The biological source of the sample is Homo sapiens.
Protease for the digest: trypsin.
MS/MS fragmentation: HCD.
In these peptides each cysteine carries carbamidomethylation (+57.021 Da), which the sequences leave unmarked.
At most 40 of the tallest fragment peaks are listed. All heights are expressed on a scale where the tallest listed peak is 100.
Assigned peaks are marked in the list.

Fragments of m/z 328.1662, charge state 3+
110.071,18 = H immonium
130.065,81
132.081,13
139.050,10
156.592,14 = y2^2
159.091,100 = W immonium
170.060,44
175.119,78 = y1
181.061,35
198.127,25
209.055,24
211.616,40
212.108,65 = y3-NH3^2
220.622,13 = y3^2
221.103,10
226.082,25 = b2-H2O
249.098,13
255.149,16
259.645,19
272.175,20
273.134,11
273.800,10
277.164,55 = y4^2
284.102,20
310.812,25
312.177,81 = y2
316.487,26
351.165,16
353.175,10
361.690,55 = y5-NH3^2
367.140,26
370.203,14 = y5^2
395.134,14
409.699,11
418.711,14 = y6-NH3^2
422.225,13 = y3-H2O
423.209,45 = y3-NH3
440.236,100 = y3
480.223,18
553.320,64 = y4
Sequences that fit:
1. ENWLQHR: 99%
Share of listed intensity explained: 58% | Organism: Homo sapiens | Observed mass: 981.477 Da | Residues whose order the peaks leave open: E1-N2